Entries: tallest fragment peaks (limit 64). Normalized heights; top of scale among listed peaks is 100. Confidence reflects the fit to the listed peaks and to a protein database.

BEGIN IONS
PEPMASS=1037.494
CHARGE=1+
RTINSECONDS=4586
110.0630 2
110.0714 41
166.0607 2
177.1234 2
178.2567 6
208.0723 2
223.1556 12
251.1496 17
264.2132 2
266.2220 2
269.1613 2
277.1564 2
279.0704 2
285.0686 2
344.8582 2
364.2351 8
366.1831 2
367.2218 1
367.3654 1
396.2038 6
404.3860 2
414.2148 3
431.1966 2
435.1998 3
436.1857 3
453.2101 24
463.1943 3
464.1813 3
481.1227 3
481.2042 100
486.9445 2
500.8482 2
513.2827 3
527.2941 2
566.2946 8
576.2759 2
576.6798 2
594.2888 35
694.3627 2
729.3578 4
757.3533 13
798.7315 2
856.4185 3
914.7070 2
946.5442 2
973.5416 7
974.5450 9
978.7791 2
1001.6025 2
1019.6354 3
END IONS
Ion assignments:
694.3627: y5
481.2042: b4
594.2888: b5 +I
757.3533: b6 +Y
856.4185: b7 +V
463.1943: b4-H2O
576.2759: b5-H2O
453.2101: a4
566.2946: a5
729.3578: a6
223.1556: int IH-CO
251.1496: int IH
277.1564: int IY
364.2351: int IHI
414.2148: int HIY
513.2827: int HIYV
527.2941: int IHIY
110.0714: imm H
Best candidate: DDIHIYVY (98%)
PTMs: none | Chemical formula: C49H68N10O15 | Share of listed intensity explained: 77% | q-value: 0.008 | Taxon: Homo sapiens | Measured neutral mass: 1036.487 Da | Order not shown by the fragments: D1-I3

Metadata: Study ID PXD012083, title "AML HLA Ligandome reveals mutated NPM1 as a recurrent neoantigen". Sample species: Homo sapiens. The experiment did not involve protease digestion of the sample. Peptide fragmentation: HCD.